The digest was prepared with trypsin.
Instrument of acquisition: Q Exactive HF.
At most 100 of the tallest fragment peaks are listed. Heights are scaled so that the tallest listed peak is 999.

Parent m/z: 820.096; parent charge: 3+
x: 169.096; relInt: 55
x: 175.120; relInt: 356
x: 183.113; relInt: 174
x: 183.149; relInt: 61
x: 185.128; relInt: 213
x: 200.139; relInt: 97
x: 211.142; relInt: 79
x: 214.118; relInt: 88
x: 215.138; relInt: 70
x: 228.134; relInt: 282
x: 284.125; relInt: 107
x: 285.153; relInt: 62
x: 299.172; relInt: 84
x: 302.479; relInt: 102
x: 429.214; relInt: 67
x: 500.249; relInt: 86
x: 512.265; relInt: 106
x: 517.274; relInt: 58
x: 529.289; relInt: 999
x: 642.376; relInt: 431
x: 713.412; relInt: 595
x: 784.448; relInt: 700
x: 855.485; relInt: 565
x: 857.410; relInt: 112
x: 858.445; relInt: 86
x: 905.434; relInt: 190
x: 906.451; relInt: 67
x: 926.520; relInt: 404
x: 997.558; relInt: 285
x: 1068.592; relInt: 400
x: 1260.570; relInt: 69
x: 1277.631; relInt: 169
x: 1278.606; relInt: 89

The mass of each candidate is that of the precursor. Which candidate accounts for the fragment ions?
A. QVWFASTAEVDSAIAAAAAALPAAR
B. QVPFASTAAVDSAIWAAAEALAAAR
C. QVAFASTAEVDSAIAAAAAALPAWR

C

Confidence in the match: 99%
Labelled peaks:
ion	m/z
internal PA	169.10
y1	175.12
internal LP-CO	183.15
internal AI	185.13
a2	200.14
internal LP	211.14
internal AAA	214.12
b2	228.13
b3	299.17
b4-NH3	429.21
b5-NH3	500.25
y4-NH3	512.27
b5	517.27
y4	529.29
y5	642.38
y6	713.41
y7	784.45
y8	855.49
b9	905.43
y9	926.52
y10	997.56
y11	1068.59
b13-NH3	1260.57